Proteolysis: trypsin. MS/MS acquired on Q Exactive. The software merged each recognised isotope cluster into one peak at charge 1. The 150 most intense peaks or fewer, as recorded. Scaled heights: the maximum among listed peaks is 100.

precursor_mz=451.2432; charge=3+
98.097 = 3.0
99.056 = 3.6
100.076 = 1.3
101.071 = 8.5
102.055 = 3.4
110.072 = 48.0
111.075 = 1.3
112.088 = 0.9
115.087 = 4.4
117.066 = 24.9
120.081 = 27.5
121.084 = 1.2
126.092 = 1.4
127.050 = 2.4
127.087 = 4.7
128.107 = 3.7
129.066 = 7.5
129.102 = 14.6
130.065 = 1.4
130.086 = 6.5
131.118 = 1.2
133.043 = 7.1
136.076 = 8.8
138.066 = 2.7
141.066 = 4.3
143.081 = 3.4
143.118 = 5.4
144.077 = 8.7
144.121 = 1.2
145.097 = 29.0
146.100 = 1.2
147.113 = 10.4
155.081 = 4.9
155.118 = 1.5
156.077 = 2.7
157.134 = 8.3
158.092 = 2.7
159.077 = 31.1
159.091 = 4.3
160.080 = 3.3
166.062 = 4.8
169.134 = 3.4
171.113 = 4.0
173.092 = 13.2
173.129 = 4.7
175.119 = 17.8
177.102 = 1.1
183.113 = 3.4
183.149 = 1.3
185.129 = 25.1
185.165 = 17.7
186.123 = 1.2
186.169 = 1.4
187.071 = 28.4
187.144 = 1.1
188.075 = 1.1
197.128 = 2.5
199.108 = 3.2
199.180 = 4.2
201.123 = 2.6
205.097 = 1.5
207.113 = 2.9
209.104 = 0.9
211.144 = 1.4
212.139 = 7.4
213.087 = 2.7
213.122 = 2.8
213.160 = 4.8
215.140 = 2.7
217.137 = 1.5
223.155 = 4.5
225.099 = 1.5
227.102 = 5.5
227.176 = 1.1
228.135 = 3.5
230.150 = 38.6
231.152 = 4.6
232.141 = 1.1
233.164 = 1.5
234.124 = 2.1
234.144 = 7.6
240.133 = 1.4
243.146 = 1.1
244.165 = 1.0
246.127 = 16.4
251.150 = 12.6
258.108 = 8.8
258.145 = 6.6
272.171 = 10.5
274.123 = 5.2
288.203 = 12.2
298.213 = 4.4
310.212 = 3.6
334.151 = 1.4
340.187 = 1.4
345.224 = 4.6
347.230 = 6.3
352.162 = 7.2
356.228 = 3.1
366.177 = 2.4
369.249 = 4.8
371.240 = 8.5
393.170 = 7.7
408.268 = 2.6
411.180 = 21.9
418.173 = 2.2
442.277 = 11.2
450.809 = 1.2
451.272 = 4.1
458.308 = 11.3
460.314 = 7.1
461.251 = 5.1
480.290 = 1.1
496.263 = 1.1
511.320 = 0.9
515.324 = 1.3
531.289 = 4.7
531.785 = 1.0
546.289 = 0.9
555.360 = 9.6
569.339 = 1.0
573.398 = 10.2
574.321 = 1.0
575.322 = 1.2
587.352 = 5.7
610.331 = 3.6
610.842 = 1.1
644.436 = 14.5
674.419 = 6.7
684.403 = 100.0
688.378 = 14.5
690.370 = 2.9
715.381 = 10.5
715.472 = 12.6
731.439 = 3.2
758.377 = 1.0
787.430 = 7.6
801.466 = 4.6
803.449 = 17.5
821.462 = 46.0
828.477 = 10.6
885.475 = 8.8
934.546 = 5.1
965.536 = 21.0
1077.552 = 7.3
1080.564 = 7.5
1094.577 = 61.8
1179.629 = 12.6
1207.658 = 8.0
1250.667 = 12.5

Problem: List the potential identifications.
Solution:
1) TAVDHLC[+57.0215]IGIPR | 99%

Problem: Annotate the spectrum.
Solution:
- y(1), 175.119
- y(2), 272.171
- y(4), 442.277
- y(5), 555.360
- y(7), 828.477
- y(8), 965.536
- y(10), 1179.629
- y(11), 1250.667
- b(2), 173.092
- y(1)-17, 158.092
- b(2)-18, 155.081
- a(2), 145.097
- a(3), 244.165
- Imm-H, 110.072
- Imm-R-17, 112.088
- Imm-C(cam), 133.043
- Imm-H iso1, 111.075
- a(2) iso1, 146.100

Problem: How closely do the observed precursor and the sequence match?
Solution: The deviation from the calculated m/z of 451.2432 is 0.0 ppm.

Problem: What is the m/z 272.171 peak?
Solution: m/z 272.171: y(2), the last 2 residues (PR), charge 1+.

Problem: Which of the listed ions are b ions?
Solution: b2.

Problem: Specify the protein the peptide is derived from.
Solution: ABC transporter domain-containing protein (NEMVEDRAFT_v1g82333, A7RI12), residues 1426 to 1437.